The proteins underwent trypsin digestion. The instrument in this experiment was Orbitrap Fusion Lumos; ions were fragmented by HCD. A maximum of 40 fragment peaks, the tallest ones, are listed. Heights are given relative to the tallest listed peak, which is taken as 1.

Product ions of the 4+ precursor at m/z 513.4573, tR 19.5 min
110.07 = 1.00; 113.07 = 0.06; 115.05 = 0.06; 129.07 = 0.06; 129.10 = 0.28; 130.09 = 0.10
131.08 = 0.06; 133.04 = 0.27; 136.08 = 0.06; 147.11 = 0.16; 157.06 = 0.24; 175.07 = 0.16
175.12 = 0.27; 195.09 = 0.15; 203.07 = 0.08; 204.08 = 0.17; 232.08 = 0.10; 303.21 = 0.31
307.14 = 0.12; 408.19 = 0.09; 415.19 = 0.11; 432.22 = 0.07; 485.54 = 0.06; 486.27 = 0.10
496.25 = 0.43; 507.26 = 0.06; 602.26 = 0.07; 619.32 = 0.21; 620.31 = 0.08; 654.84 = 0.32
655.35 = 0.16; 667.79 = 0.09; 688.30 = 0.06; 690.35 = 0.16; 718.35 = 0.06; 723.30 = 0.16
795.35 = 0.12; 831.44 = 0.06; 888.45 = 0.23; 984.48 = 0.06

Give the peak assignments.
147.11: y(1) +K
307.14: y(2) +C[+57.0215]
408.19: y(3) +T
507.26: y(4) +V
795.35: y(6) +C[+57.0215]Q
602.26: y(10) 2+
667.79: y(11) 2+ +M
203.07: b(2) +SD
129.10: y(1)-H2O
130.09: y(1)-NH3
175.07: a(2)
110.07: imm. H
133.04: imm. C(cam)

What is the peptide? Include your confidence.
{"SDM[+15.9949]ETHMAAEHC[+57.0215]QVTC[+57.0215]K": "fairly confident", "SDMETHM[+15.9949]AAEHC[+57.0215]QVTC[+57.0215]K": "doubtful"}

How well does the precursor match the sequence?
The error is -0.6 ppm, given a calculated m/z of 513.4576.